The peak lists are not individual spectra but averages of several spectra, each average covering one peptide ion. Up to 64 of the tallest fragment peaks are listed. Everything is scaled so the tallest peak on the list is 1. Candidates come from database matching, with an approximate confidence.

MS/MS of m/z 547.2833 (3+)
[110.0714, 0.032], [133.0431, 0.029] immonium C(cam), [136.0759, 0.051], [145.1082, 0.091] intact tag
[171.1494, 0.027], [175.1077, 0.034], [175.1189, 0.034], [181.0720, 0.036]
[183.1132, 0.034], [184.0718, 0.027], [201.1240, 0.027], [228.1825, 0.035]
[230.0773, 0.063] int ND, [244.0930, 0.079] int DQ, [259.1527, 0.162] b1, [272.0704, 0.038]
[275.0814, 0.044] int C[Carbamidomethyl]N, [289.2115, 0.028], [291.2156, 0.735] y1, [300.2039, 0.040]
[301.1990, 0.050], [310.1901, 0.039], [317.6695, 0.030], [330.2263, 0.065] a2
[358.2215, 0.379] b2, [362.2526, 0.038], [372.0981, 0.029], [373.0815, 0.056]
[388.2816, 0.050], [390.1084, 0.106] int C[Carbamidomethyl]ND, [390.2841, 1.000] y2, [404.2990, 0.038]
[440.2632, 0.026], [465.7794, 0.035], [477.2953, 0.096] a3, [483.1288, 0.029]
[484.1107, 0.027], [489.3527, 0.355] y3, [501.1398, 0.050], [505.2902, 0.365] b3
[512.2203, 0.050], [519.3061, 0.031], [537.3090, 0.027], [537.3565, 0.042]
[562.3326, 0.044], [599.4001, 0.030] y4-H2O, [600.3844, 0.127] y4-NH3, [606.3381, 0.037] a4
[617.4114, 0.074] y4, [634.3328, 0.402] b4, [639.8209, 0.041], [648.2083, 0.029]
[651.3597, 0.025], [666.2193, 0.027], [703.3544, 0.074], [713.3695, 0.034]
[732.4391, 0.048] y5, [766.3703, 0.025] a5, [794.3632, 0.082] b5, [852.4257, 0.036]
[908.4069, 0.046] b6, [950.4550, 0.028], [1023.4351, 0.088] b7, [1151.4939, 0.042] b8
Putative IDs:
1) [iTRAQ4plex]-NVFEC[Carbamidomethyl]NDQVVK[iTRAQ4plex] - 0.99
Mods: an iTRAQ 4-plex tag on the N-terminus, carbamidomethylation on C5 and an iTRAQ 4-plex tag on K11
Elemental formula: C65[13C]6H114N18[15N]2O22S
Calculated mass: 1638.8279 Da
Bonds covered: 10 of 10
Stretches of unproven order: none

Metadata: Taxon: Plasmodium falciparum. Spectra were acquired by HCD fragmentation.